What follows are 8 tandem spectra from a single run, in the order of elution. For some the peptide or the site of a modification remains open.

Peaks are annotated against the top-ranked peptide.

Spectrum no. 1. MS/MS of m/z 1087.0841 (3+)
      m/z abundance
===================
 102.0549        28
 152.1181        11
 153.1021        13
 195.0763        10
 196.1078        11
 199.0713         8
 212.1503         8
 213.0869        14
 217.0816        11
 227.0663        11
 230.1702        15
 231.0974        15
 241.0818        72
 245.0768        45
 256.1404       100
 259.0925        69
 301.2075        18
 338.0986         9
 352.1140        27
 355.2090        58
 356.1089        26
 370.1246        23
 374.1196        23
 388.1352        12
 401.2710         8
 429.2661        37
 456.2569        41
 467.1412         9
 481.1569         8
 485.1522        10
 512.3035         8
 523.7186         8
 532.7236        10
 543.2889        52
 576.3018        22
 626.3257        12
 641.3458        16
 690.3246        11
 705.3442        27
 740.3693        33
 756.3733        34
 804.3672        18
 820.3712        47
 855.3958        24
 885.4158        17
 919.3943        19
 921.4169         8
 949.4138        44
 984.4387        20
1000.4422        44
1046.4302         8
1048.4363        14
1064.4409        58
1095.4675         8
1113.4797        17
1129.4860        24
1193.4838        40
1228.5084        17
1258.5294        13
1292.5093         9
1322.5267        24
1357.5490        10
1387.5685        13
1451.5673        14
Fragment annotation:
820.3712: y7
1064.4409: y9 +ED
532.7236: y9(2+)
1193.4838: y10 +E
301.2075: b1 +(tmt)-A
429.2661: b2 +Q
804.3672: b5 +MED
1048.4363: b7 +ED
1046.4302: y9-H2O
523.7186: y9-H2O(2+)
401.2710: a2
102.0549: imm E
230.1702: whole tag
Potential peptides: {"(tmt)-AQMEDEDEEEEEEEDEEDNMS(-h2o)TVMR": "25%", "(tmt)-AQMEDEDEEEEEEEDEEDNMST(-h2o)VMR": "10%"}
The fragments leave the site open.

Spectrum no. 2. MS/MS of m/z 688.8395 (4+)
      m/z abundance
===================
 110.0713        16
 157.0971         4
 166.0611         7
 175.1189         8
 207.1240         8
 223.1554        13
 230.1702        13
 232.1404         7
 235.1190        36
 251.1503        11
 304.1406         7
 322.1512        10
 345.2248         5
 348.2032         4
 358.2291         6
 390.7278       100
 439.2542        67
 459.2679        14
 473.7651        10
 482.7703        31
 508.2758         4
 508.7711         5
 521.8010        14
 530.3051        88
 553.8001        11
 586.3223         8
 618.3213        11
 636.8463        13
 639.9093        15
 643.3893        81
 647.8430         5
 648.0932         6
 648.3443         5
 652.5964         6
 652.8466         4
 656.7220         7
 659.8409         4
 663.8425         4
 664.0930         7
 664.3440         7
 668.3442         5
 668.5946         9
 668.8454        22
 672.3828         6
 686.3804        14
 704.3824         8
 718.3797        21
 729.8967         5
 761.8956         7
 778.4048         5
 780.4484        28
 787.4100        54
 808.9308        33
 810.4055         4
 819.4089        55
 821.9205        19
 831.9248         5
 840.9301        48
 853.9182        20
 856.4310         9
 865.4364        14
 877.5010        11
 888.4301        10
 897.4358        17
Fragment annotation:
175.1189: y1 +R
232.1404: y2 +G
345.2248: y3 +I
459.2679: y4 +N
530.3051: y5 +A
643.3893: y6 +I
780.4484: y7 +H
390.7278: y7(2+)
877.5010: y8 +P
439.2542: y8(2+)
482.7703: y9(2+) +S
358.2291: b1 +(tmt)-Q
553.8001: b5(2+)
618.3213: b6(2+) +E
668.8454: b7(2+) +T
718.3797: b8(2+) +V
761.8956: b9(2+) +S
819.4089: b10(2+) +D
473.7651: y9-H2O(2+)
659.8409: b7-H2O(2+)
810.4055: b10-H2O(2+)
207.1240: internal PH-CO
223.1554: internal HI-CO
235.1190: internal PH
251.1503: internal HI
304.1406: internal SPH-H2O
322.1512: internal SPH
348.2032: internal PHI
110.0713: imm H
230.1702: whole tag
Potential peptides: {"(tmt)-QM(ox)EK(tmt)DETVSDC(mmts)SPHIANIGR isolated at M+2": "99%"}
Monoisotopic mass: 2749.3239 Da | Intensity explained: 64% | Source protein: F-actin-capping protein subunit beta (Capzb, P47757) | Protein's organism: Mus musculus | Order not shown by the fragments: M2-D5

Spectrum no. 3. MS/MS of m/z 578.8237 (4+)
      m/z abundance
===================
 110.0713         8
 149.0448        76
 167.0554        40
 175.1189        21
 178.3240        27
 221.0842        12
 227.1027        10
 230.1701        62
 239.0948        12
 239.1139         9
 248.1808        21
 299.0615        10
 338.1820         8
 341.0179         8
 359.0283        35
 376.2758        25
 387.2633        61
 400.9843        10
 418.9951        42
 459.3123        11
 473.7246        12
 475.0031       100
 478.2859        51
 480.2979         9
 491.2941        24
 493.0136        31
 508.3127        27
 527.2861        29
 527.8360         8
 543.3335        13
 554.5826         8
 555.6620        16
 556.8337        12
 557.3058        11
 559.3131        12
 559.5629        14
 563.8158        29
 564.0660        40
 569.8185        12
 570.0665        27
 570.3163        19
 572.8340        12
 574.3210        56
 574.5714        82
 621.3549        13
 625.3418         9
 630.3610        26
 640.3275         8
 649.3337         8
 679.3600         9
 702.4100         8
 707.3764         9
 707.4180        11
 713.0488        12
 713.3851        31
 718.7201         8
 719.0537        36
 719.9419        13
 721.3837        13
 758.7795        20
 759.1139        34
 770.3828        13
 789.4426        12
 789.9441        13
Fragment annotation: -
Potential peptides: unassigned

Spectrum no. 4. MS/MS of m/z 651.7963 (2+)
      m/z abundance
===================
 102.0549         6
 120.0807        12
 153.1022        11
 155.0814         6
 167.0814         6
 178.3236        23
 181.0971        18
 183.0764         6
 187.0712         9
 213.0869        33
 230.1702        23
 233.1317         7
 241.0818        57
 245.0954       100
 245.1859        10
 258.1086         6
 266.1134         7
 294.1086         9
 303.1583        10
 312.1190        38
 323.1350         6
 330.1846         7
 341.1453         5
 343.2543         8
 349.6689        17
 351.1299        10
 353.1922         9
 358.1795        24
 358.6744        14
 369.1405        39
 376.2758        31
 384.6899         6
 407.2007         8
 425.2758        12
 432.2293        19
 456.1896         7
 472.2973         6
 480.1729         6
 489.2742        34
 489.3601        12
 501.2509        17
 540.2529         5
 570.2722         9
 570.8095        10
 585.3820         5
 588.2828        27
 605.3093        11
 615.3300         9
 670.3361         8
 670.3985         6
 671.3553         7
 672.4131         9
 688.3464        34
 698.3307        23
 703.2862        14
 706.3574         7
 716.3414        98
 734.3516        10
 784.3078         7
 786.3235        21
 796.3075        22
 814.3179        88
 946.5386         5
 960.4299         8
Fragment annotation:
245.1859: y2 +LL
489.2742: y4 +PM(ox)
432.2293: b2 +(tmt)-SD
814.3179: b5 +S(ph)SQ
425.2758: y4-CH4SO
501.2509: b3-H3PO4
588.2828: b4-H3PO4
716.3414: b5-H3PO4
796.3075: b5-H2O
960.4299: b7-H3PO4
786.3235: a5
358.1795: internal PM(ox)L
230.1702: whole tag
Potential peptides: {"(tmt)-SDS(ph)SQPM(ox)LL": "75%", "(tmt)-SDSS(ph)QPM(ox)LL": "25%"}
The fragments leave the site open.
Source protein: Dystrophin (Dmd, P11531) | Protein's organism: Mus musculus

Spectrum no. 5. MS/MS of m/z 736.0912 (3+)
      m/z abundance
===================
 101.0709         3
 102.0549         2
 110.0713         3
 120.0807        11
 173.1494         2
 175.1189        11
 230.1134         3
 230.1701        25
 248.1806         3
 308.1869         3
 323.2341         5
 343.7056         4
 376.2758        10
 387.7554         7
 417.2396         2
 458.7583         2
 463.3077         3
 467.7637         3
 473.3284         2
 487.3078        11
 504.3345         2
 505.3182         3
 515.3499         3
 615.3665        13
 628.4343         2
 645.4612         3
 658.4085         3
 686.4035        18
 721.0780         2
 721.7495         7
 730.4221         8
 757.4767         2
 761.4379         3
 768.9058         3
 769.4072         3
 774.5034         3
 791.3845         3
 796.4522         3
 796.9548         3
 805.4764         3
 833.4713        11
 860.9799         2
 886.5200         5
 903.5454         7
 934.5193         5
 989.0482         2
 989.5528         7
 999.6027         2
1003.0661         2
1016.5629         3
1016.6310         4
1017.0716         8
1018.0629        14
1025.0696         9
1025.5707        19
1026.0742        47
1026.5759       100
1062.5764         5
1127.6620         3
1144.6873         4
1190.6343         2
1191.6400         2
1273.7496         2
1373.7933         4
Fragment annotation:
175.1189: y1 +R
645.4612: y3 +LK(tmt)
323.2341: y3(2+)
774.5034: y4 +E
387.7554: y4(2+)
903.5454: y5 +E
1016.6310: y6 +I
1144.6873: y7 +Q
1373.7933: y9 +TQ
796.4522: y11(2+) +AF
487.3078: b2 +(tmt)-GK(lac)
615.3665: b3 +Q
308.1869: b3(2+)
686.4035: b4 +A
343.7056: b4(2+)
833.4713: b5 +F
417.2396: b5(2+)
934.5193: b6 +T
467.7637: b6(2+)
1062.5764: b7 +Q
1190.6343: b8 +Q
515.3499: y2-NH3
628.4343: y3-NH3
757.4767: y4-NH3
886.5200: y5-NH3
999.6027: y6-NH3
1127.6620: y7-NH3
458.7583: b6-H2O(2+)
658.4085: a4
805.4764: a5
730.4221: parent-NH3(3+)
101.0709: imm Q
102.0549: imm E
120.0807: imm F
230.1701: whole tag
796.9548: y11(2+) iso1
1191.6400: b8 iso1
Potential peptides: {"(tmt)-GK(lac)QAFTQQIEELK(tmt)R": "75%"}

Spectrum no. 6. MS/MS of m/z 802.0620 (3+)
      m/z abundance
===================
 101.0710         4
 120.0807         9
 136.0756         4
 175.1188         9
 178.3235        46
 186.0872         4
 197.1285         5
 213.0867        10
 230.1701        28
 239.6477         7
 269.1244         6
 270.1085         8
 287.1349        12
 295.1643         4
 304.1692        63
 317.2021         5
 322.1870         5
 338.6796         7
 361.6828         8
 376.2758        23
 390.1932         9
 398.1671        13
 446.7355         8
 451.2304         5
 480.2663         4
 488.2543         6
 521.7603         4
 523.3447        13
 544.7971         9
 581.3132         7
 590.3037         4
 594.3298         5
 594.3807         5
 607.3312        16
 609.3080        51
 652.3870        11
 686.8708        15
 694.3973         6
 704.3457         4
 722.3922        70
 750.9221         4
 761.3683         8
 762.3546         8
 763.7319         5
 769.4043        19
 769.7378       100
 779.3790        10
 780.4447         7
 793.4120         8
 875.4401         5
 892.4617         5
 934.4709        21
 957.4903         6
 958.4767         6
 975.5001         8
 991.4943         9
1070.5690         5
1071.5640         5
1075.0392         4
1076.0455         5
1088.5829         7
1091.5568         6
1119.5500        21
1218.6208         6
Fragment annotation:
175.1188: y1 +R
322.1870: y2 +F
239.6477: y3(2+) +R
607.3312: y4 +E
304.1692: y4(2+)
361.6828: y5(2+) +N(deam)
779.3790: y6 +G
390.1932: y6(2+)
892.4617: y7 +I
446.7355: y7(2+)
317.2021: b1 +(tmt)-S
480.2663: b2 +Y
609.3080: b3 +E
722.3922: b4 +L
934.4709: b6 +PD
991.4943: b7 +G
1119.5500: b8 +Q
1218.6208: b9 +V
590.3037: y4-NH3
295.1643: y4-H2O(2+)
704.3457: y5-H2O
761.3683: y6-H2O
762.3546: y6-NH3
875.4401: y7-NH3
975.5001: y8-H3PO4
488.2543: y8-H3PO4(2+)
1088.5829: y9-H3PO4
544.7971: y9-H3PO4(2+)
594.3298: y10-H3PO4(2+)
686.8708: y12-H3PO4(2+)
581.3132: a3
694.3973: a4
1091.5568: a8
769.4043: parent-H3PO4(3+)
186.0872: internal GQ
213.0867: internal PD
270.1085: internal PDG
398.1671: internal PDGQ
101.0710: imm Q
120.0807: imm F
136.0756: imm Y
230.1701: whole tag
Potential peptides: {"(tmt)-SYELPDGQVIT(ph)IGN(deam)ERFR": "90%"}
Monoisotopic mass: 2403.1674 Da | Precursor mass error: -1.4 ppm | Intensity explained: 64% | Order not shown by the fragments: P5-D6, I10-T11

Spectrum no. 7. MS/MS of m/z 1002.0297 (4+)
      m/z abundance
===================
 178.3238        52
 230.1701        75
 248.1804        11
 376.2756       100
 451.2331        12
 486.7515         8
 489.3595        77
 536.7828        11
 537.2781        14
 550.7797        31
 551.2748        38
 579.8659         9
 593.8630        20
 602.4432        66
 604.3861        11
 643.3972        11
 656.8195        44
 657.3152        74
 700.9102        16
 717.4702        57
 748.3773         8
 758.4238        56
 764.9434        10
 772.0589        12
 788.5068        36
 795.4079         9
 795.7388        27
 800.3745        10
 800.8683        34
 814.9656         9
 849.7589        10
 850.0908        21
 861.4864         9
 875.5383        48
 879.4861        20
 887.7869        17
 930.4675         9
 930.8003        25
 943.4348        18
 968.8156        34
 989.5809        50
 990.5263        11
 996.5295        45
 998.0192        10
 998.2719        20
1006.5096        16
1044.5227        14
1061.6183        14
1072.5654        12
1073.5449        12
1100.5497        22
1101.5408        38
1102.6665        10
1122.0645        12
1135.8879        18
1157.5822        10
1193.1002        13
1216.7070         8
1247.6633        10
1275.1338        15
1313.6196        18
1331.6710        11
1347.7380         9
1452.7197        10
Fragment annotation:
376.2756: y1 +K(tmt)
489.3595: y2 +L
602.4432: y3 +L
717.4702: y4 +D
788.5068: y5 +A
875.5383: y6 +S
989.5809: y7 +N
1102.6665: y8 +L
1216.7070: y9 +N
451.2331: b5(2+)
486.7515: b6(2+) +A
1101.5408: b7 +E
551.2748: b7(2+)
1313.6196: b9 +PD
657.3152: b9(2+)
800.8683: b12(2+) +GTE
943.4348: b15(2+) +VAD
1122.0645: b16(2+) +K(tmt)
748.3773: b16(3+)
1157.5822: b17(2+) +A
772.0589: b17(3+)
1193.1002: b18(2+) +A
795.7388: b18(3+)
850.0908: b19(3+) +Y
887.7869: b20(3+) +L
930.4675: b21(3+) +Q
1073.5449: a7
643.3972: internal VADK(tmt)
230.1701: whole tag
930.8003: b21(3+) iso1
Potential peptides: {"(tmt)-Q(deam)REEQAEPDGTEVADK(tmt)AAYLQNLNSADLLK(tmt)": "65%", "(tmt)-QREEQ(deam)AEPDGTEVADK(tmt)AAYLQNLNSADLLK(tmt)": "35%"}
The fragments leave the site open.
Source protein: Myosin-1 (Myh1, Q5SX40) | Protein's organism: Mus musculus

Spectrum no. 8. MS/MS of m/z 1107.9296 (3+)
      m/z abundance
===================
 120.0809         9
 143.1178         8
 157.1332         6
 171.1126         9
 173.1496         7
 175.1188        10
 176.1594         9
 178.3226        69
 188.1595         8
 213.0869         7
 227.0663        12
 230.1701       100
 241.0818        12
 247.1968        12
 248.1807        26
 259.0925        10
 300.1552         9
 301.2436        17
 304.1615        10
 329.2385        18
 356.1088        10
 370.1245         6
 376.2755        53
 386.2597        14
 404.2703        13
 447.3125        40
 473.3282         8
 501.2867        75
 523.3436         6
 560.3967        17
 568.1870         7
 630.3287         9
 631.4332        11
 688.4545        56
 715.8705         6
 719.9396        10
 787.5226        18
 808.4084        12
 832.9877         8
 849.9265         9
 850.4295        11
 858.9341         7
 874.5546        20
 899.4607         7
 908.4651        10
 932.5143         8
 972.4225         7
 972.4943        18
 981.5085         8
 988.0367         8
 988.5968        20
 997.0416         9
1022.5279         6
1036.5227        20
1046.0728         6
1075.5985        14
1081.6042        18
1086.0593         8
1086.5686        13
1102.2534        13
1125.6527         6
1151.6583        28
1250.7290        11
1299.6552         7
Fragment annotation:
376.2755: y1 +K(tmt)
447.3125: y2 +A
560.3967: y3 +L
631.4332: y4 +A
688.4545: y5 +G
787.5226: y6 +V
874.5546: y7 +S
988.5968: y8 +N
1151.6583: y9 +Y
1250.7290: y10 +V
329.2385: b1 +(tmt)-V
386.2597: b2 +G
501.2867: b3 +N(deam)
630.3287: b4 +E
972.4225: b6 +Y(ph)V
715.8705: b8(2+) +TK(tmt)
808.4084: b10(2+) +GQ
858.9341: b11(2+) +T
908.4651: b12(2+) +V
972.4943: b13(2+) +Q
1036.5227: b14(2+) +Q
1086.0593: b15(2+) +V
849.9265: b11-H2O(2+)
899.4607: b12-H2O(2+)
301.2436: a1
1102.2534: parent-NH3(3+)
230.1701: whole tag
850.4295: b11-H2O(2+) iso1
1086.5686: b15(2+) iso1
Potential peptides: {"(tmt)-VGN(deam)EY(ph)VTK(tmt)GQTVQQVYNSVGALAK(tmt)": "90%"}
Monoisotopic mass: 3320.7626 Da | Precursor mass error: +1.3 ppm | Intensity explained: 62% | Order not shown by the fragments: Y5-V6, T7-K8, G9-Q10

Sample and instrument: Taxonomy: Mus musculus. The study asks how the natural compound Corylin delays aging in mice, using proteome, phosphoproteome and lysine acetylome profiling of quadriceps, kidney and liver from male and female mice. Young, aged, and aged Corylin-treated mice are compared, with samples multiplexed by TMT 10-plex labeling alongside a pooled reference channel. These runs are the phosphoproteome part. Conditions of this sample: strain: C57BL/6J; material: quadriceps muscle; extract: TiO2 phosphopeptide enrichment (acetyl-lysine flow-through); sex: male; mixed groups: young, aged, aged + Corylin, pooled reference. The protease here was trypsin. Which instrument? Orbitrap Fusion Lumos.